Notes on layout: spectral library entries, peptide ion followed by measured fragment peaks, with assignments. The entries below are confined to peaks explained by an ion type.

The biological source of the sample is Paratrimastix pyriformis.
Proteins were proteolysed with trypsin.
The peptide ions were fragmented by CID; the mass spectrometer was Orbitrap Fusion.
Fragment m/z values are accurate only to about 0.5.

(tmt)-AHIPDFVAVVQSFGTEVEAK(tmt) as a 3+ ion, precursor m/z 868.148
<pre>
(590.29,100%) (b9^2)
(964.81,62%) (b16^2)
(540.96,48%) (b8^2)
(1014.50,46%) (b17^2)
(675.28,46%) (y4)
(576.22,38%) (y3)
(962.50,37%) (y7)
(639.82,33%) (b10^2)
(1078.36,23%) (b18^2)
(1109.68,23%) (y8)
(804.50,23%) (y5)
(905.51,22%) (y6)
(900.21,16%) (b15^2)
(676.23,15%) (y4 isotope)
(447.32,14%) (y2)
(551.17,14%) (b3)
(963.64,14%) (y7 isotope)
</pre>
Probability correct: 99%

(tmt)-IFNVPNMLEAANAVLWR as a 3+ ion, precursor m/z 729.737
<pre>
(808.36,100%) (b13^2)
(857.66,76%) (b14^2)
(914.41,58%) (b6 or b15^2)
(474.16,32%) (y3)
(644.41,28%) (y5 or b9^2)
(1007.31,26%) (b16^2)
(679.84,22%) (b10^2)
(361.26,22%) (y2)
(523.54,22%) (b7^2)
(703.48,22%) (b4)
(715.75,20%) (b11^2)
(580.04,19%) (b8^2)
(573.31,17%) (y4)
(758.39,14%) (y6)
(475.30,13%) (y3 isotope)
(829.44,10%) (y7)
(574.26,7%) (y4 isotope)
(1029.48,7%) (y9)
(704.54,7%) (b4 isotope)
(849.38,7%) (y15^2)
(1045.58,5%) (b7)
(759.30,5%) (y6 isotope)
(362.15,5%) (y2 isotope)
(900.55,4%) (y8)
(830.46,4%) (y7 isotope)
(1046.55,4%) (b7 isotope)
</pre>
Probability correct: 99%